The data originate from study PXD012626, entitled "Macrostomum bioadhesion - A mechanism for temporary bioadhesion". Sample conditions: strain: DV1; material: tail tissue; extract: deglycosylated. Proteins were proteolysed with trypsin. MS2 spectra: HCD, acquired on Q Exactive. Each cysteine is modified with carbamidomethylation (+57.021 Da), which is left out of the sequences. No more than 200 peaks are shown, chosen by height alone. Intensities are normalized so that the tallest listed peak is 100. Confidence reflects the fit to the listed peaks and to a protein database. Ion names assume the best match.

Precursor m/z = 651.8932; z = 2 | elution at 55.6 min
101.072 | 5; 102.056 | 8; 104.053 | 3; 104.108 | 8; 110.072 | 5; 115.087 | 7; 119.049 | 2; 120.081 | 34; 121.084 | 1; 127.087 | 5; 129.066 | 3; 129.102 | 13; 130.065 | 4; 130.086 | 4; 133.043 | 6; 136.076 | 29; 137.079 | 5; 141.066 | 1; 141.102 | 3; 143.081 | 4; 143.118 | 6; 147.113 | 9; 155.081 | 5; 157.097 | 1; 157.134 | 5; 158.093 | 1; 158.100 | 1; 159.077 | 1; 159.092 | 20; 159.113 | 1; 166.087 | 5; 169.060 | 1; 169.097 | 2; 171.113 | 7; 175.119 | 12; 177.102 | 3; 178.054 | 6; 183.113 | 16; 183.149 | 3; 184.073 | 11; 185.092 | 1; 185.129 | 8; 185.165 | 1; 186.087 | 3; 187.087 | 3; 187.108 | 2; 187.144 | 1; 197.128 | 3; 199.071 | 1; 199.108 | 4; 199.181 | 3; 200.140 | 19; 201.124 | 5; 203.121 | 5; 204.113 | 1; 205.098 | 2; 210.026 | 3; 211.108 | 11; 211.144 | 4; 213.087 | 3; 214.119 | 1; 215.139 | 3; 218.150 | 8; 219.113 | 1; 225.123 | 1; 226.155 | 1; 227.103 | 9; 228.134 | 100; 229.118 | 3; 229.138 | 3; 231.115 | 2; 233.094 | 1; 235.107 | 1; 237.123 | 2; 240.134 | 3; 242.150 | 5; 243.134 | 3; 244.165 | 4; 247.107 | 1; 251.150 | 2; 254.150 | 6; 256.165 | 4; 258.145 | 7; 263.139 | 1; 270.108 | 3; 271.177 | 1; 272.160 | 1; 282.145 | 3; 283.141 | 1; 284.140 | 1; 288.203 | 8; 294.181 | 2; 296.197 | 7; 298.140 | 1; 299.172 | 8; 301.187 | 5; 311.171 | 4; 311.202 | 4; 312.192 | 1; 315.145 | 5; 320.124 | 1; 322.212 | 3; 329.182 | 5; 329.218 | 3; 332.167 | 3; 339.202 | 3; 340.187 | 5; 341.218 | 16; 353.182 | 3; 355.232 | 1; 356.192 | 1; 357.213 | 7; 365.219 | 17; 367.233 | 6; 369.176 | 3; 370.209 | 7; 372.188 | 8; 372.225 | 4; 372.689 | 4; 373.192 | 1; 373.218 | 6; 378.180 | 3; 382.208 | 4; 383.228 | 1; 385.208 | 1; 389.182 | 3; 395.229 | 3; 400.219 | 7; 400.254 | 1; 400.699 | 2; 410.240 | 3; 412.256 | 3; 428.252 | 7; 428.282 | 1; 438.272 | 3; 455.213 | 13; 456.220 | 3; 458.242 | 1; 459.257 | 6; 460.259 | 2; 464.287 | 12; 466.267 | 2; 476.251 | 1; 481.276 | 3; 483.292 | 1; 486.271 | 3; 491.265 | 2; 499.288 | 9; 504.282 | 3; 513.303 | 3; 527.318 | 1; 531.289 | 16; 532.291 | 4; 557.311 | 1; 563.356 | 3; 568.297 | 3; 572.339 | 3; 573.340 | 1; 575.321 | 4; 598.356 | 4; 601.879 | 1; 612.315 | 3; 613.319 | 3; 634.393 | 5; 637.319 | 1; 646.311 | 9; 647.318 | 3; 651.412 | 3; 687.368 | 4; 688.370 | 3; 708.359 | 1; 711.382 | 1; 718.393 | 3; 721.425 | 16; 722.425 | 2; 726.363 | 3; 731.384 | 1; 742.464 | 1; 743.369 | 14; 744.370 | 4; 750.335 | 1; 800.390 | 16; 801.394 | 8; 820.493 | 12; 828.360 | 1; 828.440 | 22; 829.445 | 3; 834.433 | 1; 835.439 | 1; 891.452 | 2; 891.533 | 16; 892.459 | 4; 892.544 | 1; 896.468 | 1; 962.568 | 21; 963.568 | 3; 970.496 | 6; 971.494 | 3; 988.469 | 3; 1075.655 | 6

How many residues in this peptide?
Peptide length = 13 residues.

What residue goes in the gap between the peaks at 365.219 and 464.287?
gap=99.068; residue=valine (V); residue mass=99.068

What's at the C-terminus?
Residue: lysine (K).

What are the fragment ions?
immonium F (120.081) | immonium F iso1 (121.084) | y1-H2O (129.102) | y1-NH3 (130.086) | y1 (147.113) | a2 (200.140) | y2-NH3 (201.124) | b2-NH3 (211.108) | y2 (218.150) | b2 (228.134) | b2 iso1 (229.138) | internal-AVS-H2O (240.134) | internal-AAV (242.150) | internal-IAA (256.165) | internal-AVS (258.145) | internal-NIA (299.172) | internal-AAVS (329.182) | b3 (341.218) | internal-IAAV (355.232) | internal-VSAV (357.213) | y3 (365.219) | internal-NIAA (370.209) | b4-NH3 (395.229) | b4 (412.256) | y4 (464.287) | b5-NH3 (466.267) | b5 (483.292) | y5 (563.356) | y6 (634.393) | y7 (721.425) | y7 iso1 (722.425) | y8 (820.493) | y9 (891.533) | y9 iso1 (892.544) | y10 (962.568) | y10 iso1 (963.568) | y11 (1075.655)

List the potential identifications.
LNIAAVSAVVFAK [very high, 99%]

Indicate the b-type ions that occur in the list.
b2, b3, b4 and b5.

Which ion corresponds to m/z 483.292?
The m/z 483.292 peak is b5, meaning the first 5 residues (LNIAA), charge 1+.

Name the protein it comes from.
Propionyl-CoA carboxylase alpha chain, mitochondrial (A0A1I8GL11), residues 1929 to 1941; it is shared, with other genes numbering 5.